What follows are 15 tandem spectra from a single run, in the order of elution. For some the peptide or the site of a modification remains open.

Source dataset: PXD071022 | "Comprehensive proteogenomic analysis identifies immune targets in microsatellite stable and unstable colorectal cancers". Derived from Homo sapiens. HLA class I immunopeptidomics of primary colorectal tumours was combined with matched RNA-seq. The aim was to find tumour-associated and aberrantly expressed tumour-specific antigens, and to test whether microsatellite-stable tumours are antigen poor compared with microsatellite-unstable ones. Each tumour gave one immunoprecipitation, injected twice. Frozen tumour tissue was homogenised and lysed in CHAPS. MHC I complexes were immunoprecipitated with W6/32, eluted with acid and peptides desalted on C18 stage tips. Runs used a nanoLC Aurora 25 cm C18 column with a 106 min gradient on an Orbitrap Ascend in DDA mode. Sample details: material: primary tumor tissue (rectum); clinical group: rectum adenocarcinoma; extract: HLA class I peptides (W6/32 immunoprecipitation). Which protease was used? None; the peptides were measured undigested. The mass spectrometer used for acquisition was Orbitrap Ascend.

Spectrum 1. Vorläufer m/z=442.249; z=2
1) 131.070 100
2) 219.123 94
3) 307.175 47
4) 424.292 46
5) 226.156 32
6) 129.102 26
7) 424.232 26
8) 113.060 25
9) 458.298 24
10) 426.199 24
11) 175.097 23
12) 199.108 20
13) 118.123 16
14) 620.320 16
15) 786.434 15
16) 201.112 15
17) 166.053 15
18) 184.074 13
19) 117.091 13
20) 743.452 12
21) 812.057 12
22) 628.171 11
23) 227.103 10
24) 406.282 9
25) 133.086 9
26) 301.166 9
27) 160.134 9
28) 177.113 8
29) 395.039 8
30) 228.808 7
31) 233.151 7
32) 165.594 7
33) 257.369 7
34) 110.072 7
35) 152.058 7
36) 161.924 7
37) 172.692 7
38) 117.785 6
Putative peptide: PEAQPKTL, probability 60%
Observed mass: 882.483 Da
What each peak is: 199.108 a2, 227.103 b2, 233.151 y2, 426.199 b4, 458.298 y4, 786.434 y7

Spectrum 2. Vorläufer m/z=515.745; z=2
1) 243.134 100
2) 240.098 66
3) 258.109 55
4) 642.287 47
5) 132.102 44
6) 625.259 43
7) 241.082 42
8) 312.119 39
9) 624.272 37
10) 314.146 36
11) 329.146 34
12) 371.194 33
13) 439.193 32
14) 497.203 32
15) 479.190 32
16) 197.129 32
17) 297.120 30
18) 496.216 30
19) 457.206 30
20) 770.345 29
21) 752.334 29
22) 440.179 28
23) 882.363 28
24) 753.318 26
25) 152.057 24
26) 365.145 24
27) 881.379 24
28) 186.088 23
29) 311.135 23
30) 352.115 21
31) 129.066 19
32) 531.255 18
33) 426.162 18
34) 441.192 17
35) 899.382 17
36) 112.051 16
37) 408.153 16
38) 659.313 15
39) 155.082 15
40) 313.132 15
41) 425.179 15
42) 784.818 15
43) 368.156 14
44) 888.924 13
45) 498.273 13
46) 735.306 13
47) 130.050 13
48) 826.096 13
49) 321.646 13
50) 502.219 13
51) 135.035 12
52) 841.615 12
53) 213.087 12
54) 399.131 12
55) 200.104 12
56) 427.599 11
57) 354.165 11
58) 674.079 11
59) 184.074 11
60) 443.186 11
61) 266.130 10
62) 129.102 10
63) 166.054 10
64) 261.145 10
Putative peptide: QAEQGQQEL, probability 99%
Intensity explained: 59% | Bond coverage: 6 of 8 | From protein: Kinesin-like protein KIFC1 (KIFC1, Q9BW19) | Observed mass: 1029.475 Da
What each peak is: 132.102 y1, 186.088 internal QG, 200.104 b2, 240.098 internal EQ-H2O, 243.134 y2-H2O, 258.109 internal EQ, 261.145 y2, 311.135 b3-H2O, 312.119 b3-NH3, 314.146 internal QGQ, 329.146 b3, 371.194 y3-H2O, 439.193 b4-H2O, 440.179 b4-NH3, 457.206 b4, 496.216 b5-H2O, 497.203 b5-NH3, 624.272 b6-H2O, 625.259 b6-NH3, 642.287 b6, 752.334 b7-H2O, 753.318 b7-NH3, 770.345 b7, 881.379 b8-H2O, 882.363 b8-NH3, 899.382 b8

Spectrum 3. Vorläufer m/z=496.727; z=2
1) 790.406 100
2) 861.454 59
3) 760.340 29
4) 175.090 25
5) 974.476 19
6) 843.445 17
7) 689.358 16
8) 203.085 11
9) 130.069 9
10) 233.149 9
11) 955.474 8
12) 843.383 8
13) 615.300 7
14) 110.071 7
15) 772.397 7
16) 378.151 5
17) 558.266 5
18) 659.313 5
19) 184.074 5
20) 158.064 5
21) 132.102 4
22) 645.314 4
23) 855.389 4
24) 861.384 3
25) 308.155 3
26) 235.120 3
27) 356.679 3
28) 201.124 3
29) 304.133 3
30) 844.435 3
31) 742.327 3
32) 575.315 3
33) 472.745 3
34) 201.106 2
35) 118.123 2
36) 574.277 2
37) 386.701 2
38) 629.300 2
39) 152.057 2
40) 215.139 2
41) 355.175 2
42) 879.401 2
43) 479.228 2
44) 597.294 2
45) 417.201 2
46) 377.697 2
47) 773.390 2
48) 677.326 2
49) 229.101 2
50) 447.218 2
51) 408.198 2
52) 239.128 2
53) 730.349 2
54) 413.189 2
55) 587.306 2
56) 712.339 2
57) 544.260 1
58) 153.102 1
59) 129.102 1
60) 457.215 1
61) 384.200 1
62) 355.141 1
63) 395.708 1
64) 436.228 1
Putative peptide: HPTAHAPMM, probability 90%
Intensity explained: 11% | Bond coverage: 6 of 8 | From protein: Ataxin-2 (ATXN2, Q99700) | Observed mass: 991.439 Da
What each peak is: 110.071 imm H, 235.120 b2, 308.155 b6 2+, 356.679 b7 2+, 378.151 y3, 413.189 b8-H2O 2+, 544.260 b5, 587.306 a6, 597.294 b6-H2O, 615.300 b6, 712.339 b7, 843.383 b8, 855.389 y8

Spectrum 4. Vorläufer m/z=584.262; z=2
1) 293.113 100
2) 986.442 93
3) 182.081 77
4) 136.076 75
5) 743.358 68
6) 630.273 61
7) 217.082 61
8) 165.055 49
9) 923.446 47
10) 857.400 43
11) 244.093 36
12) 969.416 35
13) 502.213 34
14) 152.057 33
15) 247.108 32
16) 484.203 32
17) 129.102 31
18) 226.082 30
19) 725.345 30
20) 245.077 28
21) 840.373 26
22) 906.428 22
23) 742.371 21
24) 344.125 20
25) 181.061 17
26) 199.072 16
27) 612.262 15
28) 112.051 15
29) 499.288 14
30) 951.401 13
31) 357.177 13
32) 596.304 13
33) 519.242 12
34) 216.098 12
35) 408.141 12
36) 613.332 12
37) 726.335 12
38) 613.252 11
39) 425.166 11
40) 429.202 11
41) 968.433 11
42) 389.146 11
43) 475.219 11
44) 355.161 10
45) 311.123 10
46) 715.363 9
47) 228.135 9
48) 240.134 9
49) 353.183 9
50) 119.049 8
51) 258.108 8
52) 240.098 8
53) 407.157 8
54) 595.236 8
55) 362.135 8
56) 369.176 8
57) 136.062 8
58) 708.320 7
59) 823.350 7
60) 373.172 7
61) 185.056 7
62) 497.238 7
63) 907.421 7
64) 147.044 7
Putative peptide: DEKEQLNEY, probability 99%
Intensity explained: 73% | Bond coverage: 7 of 8 | From protein: Plectin (PLEC, Q15149) | Observed mass: 1166.509 Da
What each peak is: 136.076 imm Y, 182.081 y1, 216.098 internal NE-CO, 217.082 a2, 226.082 internal NE-H2O, 228.135 internal LN, 240.098 internal EQ-H2O, 244.093 internal NE, 245.077 b2, 258.108 internal EQ, 293.113 y2-H2O, 311.123 y2, 355.161 b3-H2O, 357.177 internal LNE, 373.172 b3, 407.157 y3-H2O, 408.141 y3-NH3, 425.166 y3, 429.202 b7 2+, 484.203 b4-H2O, 499.288 internal KEQL, 502.213 b4, 612.262 b5-H2O, 613.252 b5-NH3, 630.273 b5, 715.363 a6, 725.345 b6-H2O, 726.335 b6-NH3, 743.358 b6, 840.373 b7-NH3, 857.400 b7, 906.428 y7-NH3, 923.446 y7, 968.433 b8-H2O, 969.416 b8-NH3, 986.442 b8

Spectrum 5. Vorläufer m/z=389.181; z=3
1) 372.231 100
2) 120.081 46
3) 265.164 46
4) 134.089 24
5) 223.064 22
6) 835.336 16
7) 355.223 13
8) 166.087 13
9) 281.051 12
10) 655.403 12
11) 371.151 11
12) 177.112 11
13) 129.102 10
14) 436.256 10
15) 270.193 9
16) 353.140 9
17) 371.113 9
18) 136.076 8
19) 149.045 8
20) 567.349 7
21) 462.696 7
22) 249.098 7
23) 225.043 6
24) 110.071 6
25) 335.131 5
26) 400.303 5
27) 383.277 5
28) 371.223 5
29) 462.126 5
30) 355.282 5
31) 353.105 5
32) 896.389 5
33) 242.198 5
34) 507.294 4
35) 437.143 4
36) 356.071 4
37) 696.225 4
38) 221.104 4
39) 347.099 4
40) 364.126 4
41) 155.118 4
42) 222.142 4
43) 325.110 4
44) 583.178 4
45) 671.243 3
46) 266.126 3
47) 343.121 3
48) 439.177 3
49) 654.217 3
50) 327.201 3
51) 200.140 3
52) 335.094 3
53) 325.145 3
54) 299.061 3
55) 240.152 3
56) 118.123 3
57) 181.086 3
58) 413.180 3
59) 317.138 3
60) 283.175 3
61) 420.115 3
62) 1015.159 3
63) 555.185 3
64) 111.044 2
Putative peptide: no peptide assigned
Observed mass: 1164.521 Da

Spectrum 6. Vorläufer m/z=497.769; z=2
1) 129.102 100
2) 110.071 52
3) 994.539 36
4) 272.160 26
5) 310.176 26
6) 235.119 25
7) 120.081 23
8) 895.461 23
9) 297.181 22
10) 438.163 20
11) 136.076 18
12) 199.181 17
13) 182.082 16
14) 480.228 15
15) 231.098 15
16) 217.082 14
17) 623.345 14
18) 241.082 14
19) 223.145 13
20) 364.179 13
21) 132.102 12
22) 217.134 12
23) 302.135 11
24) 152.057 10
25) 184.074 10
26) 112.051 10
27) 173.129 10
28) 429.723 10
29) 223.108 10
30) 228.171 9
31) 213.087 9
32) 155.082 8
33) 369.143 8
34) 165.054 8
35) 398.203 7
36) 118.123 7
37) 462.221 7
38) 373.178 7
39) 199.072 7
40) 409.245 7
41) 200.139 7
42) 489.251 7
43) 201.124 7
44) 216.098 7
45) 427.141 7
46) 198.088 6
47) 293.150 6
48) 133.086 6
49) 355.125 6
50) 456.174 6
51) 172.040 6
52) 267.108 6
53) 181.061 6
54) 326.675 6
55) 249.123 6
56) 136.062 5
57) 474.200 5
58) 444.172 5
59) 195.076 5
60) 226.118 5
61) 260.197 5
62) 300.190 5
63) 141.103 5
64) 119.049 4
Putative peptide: unknown
Observed mass: 993.523 Da

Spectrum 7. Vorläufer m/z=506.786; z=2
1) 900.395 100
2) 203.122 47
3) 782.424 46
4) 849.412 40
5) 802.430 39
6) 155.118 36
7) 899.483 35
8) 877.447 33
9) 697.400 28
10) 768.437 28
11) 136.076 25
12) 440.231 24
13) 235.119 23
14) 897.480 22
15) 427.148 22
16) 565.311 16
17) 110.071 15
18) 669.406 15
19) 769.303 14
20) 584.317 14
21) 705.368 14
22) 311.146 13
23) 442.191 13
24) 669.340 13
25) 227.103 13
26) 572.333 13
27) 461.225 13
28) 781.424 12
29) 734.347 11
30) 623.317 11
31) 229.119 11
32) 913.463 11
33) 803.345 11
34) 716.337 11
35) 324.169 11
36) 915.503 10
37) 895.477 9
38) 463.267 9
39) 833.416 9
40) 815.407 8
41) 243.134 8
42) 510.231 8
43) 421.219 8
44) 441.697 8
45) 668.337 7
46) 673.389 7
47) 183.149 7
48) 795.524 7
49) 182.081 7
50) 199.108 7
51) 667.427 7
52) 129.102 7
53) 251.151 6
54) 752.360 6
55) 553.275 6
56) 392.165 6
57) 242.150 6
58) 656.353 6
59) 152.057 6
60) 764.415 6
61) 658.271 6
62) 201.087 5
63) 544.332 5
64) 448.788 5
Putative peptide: no confident match
Observed mass: 1011.557 Da

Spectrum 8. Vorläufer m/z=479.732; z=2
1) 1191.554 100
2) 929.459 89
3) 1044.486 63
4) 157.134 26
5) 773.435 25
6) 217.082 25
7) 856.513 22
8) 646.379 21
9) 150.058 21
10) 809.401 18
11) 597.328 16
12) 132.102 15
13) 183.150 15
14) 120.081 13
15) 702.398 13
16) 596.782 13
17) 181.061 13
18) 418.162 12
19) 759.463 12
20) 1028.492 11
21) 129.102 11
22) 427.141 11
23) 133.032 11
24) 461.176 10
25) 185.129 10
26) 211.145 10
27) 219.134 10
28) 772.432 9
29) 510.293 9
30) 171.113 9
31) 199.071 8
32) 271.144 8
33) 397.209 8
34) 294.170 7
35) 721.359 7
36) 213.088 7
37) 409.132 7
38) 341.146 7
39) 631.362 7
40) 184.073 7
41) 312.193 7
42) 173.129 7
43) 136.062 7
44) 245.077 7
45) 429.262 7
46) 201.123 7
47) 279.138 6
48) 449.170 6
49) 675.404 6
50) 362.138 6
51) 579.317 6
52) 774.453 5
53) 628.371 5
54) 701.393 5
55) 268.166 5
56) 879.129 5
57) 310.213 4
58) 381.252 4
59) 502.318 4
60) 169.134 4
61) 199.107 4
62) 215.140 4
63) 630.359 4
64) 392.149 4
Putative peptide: LPVAESPDM, probability 90%
Intensity explained: 13% | Bond coverage: 6 of 8 | From protein: ETS homologous factor (EHF, Q9NZC4) | Observed mass: 957.449 Da
What each peak is: 150.058 y1, 183.150 a2, 211.145 b2, 310.213 b3, 362.138 y3, 381.252 b4, 449.170 y4, 510.293 b5, 579.317 b6-H2O, 597.328 b6, 809.401 b8
Likely interfering peptide: TPIAKVSEL (2+, m/z 479.29): 132.102 y1, 199.107 b2, 312.193 b3, 646.379 y6, 759.463 y7, 856.513 y8

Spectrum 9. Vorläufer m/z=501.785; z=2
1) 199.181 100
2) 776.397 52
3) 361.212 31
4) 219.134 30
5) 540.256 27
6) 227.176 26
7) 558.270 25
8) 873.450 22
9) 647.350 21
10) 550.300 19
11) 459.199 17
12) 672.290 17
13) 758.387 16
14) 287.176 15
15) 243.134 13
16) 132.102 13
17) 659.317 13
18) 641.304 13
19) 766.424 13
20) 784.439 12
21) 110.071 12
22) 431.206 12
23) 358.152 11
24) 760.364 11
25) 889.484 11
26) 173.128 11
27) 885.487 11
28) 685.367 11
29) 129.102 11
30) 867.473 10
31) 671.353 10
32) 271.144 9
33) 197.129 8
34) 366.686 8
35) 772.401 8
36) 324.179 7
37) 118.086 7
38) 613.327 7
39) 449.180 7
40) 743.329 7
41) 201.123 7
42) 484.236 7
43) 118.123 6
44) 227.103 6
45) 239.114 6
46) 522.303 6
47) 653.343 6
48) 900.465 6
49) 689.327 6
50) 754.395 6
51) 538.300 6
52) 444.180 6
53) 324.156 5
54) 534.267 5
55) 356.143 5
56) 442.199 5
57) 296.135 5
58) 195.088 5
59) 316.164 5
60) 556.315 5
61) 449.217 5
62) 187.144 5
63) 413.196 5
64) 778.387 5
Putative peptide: LLYGHTVTV, probability 99%
Intensity explained: 47% | Bond coverage: 7 of 8 | From protein: Adenosine 3'-phospho 5'-phosphosulfate transporter 1 (SLC35B2, Q8TB61) | Observed mass: 1001.555 Da
What each peak is: 110.071 imm H, 118.086 y1, 195.088 internal GH, 199.181 a2, 201.123 y2-H2O, 219.134 y2, 227.176 b2, 239.114 internal HT, 296.135 internal GHT, 358.152 internal YGH, 459.199 internal YGHT, 538.300 y5-H2O, 556.315 y5, 613.327 y6, 685.367 b6, 758.387 y7-H2O, 766.424 b7-H2O, 776.397 y7, 784.439 b7, 867.473 b8-H2O, 885.487 b8, 889.484 y8

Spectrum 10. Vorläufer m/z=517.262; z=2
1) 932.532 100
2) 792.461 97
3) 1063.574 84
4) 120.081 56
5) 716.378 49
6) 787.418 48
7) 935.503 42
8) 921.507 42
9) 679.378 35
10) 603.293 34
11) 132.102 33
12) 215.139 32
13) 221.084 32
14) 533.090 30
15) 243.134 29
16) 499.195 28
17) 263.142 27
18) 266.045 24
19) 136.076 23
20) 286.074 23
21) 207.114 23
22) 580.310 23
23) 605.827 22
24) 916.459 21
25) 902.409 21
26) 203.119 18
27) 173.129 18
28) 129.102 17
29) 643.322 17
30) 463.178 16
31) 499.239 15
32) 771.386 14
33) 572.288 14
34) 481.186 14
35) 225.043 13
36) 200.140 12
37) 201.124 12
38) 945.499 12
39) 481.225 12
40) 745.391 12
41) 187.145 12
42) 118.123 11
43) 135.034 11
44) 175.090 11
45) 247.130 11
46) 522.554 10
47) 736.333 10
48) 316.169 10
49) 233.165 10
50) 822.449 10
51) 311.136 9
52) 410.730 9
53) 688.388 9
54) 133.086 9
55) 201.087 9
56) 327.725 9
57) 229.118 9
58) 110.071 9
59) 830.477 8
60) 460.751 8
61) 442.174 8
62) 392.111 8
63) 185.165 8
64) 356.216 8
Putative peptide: MALQQAQML, probability 90%
Intensity explained: 10% | Bond coverage: 5 of 8 | From protein: Anaphase-promoting complex subunit 5 (ANAPC5, Q9UJX4) | Observed mass: 1032.509 Da
What each peak is: 132.102 y1, 175.090 a2, 263.142 y2, 316.169 b3, 572.288 b5, 643.322 b6, 771.386 b7, 902.409 b8

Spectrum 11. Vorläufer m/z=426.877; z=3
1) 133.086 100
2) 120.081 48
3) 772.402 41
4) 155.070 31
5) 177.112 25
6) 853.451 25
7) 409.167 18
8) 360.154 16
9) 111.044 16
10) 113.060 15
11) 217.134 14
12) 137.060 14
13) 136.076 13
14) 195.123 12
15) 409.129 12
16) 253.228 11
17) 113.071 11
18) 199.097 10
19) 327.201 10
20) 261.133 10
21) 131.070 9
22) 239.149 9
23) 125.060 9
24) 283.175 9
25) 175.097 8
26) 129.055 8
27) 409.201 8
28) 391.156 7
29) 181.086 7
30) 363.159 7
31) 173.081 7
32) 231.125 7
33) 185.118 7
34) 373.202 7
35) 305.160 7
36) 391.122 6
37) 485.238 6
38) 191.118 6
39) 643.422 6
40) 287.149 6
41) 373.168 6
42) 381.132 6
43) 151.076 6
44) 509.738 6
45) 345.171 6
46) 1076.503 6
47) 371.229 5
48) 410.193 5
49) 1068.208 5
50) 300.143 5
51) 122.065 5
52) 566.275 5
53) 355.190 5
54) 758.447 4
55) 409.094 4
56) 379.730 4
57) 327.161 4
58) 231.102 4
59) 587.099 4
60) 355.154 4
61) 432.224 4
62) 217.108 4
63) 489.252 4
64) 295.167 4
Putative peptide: FPFDPDKHYL, probability 90%
Intensity explained: 18% | Bond coverage: 4 of 9 | From protein: 1-phosphatidylinositol 3-phosphate 5-kinase (PIKFYVE, Q9Y2I7) | Observed mass: 1277.609 Da
What each peak is: 120.081 imm F, 136.076 imm Y, 217.134 a2, 295.167 y2, 432.224 y3, 566.275 y9 2+, 772.402 y6

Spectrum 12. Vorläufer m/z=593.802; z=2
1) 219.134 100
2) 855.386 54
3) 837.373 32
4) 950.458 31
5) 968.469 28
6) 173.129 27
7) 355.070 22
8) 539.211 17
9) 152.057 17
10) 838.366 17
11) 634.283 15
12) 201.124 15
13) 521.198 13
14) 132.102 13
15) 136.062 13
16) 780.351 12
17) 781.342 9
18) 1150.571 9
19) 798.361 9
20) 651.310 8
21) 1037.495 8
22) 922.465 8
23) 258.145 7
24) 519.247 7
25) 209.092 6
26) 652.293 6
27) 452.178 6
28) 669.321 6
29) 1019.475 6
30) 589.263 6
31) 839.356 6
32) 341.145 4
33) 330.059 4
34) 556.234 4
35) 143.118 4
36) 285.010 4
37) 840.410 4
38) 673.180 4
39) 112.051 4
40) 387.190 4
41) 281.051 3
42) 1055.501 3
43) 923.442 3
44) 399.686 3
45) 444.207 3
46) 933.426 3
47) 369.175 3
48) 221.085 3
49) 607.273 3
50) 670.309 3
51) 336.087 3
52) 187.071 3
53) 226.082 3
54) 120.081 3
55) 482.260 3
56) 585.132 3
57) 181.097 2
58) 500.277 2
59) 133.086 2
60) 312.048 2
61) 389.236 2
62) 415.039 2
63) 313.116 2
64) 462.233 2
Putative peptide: QPENSLEGISL, probability 99%
Intensity explained: 63% | Bond coverage: 6 of 10 | From protein: Nuclear factor erythroid 2-related factor 3 (NFE2L3, Q9Y4A8) | Observed mass: 1185.589 Da
What each peak is: 132.102 y1, 187.071 internal EG, 201.124 y2-H2O, 209.092 b2-NH3, 219.134 y2, 258.145 internal GIS, 341.145 internal PEN, 387.190 internal SLEG, 389.236 y4, 444.207 internal ENSL, 452.178 b4-NH3, 500.277 y5-H2O, 539.211 b5-NH3, 556.234 b5, 651.310 b6-H2O, 652.293 b6-NH3, 669.321 b6, 670.309 internal PENSLE, 780.351 b7-H2O, 781.342 b7-NH3, 798.361 b7, 837.373 b8-H2O, 855.386 b8, 950.458 b9-H2O, 968.469 b9, 1037.495 b10-H2O, 1055.501 b10

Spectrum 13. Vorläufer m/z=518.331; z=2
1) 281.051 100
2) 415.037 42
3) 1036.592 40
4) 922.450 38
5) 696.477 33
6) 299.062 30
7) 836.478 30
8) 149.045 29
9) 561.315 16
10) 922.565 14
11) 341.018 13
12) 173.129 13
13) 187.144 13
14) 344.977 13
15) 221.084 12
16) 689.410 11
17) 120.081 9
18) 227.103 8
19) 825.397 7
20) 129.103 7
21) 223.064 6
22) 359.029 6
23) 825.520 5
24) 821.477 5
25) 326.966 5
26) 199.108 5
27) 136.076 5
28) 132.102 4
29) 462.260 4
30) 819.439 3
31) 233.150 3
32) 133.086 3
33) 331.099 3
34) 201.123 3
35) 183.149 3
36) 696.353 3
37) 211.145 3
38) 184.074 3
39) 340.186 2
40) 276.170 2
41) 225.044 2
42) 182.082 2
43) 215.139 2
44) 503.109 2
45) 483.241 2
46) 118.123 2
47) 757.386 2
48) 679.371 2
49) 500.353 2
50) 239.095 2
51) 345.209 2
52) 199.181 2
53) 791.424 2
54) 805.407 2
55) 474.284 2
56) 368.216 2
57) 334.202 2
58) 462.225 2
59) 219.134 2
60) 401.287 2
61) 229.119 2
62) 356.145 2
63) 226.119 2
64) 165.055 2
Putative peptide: IPEPVVRIL, probability 90%
Intensity explained: 12% | Bond coverage: 6 of 8 | From protein: E3 ubiquitin-protein ligase Jade-2 (JADE2, Q9NQC1) | Observed mass: 1034.647 Da
What each peak is: 132.102 y1, 183.149 a2, 211.145 b2, 340.186 b3, 401.287 y3, 500.353 y4, 696.477 y6, 825.520 y7, 922.565 y8

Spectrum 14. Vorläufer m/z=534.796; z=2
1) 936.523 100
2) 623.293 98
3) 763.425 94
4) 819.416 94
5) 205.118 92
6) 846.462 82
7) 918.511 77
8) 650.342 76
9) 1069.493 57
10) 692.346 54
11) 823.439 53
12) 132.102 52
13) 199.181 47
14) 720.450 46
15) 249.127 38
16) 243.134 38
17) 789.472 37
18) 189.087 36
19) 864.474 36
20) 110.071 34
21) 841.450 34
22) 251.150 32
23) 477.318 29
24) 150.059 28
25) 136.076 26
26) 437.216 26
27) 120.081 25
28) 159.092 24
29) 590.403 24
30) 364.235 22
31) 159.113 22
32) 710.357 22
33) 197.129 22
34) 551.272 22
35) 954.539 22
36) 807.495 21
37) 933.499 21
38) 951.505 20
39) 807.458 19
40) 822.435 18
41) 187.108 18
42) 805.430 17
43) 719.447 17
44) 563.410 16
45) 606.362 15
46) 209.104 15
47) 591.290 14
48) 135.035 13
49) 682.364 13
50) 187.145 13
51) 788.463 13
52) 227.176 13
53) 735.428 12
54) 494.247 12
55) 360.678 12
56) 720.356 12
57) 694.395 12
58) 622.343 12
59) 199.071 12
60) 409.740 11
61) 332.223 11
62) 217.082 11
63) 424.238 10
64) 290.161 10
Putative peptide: GLWHGVLTSV, probability 95%
Intensity explained: 28% | Bond coverage: 6 of 9 | From protein: Disco-interacting protein 2 homolog A (DIP2A, Q14689) | Observed mass: 1067.577 Da
What each peak is: 110.071 imm H, 159.092 imm W, 187.108 y2-H2O, 205.118 y2, 494.247 b4, 551.272 b5, 622.343 a6, 650.342 b6, 694.395 y7-H2O, 735.428 a7, 763.425 b7, 846.462 b8-H2O, 864.474 b8, 933.499 b9-H2O, 951.505 b9

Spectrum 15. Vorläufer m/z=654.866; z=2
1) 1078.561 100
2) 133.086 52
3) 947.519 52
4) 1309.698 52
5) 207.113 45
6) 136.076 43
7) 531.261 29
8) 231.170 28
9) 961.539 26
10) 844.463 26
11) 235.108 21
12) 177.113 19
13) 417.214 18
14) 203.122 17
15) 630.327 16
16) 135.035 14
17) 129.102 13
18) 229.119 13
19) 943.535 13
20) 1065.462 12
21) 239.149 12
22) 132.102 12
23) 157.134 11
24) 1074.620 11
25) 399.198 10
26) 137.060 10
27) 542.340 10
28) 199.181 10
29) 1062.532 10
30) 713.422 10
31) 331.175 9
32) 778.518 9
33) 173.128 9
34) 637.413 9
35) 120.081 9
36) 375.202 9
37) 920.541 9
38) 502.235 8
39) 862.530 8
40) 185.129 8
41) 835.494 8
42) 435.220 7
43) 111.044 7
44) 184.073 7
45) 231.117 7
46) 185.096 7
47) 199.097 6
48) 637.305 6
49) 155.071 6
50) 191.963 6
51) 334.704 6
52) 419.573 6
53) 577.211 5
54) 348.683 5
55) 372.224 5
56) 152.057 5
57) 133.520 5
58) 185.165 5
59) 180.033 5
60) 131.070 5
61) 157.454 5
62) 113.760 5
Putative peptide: YALSIKDGVMVL, probability 95%
Intensity explained: 45% | Bond coverage: 6 of 11 | From protein: 5'-AMP-activated protein kinase subunit beta-1 (PRKAB1, Q9Y478) | Observed mass: 1307.717 Da
What each peak is: 132.102 y1, 136.076 imm Y, 157.134 internal AL-CO, 185.129 internal AL, 203.122 internal VM-CO, 207.113 a2, 231.117 internal VM, 231.170 y2, 235.108 b2, 417.214 b4-H2O, 435.220 b4, 943.535 y9-H2O, 947.519 b9, 961.539 y9, 1074.620 y10, 1078.561 b10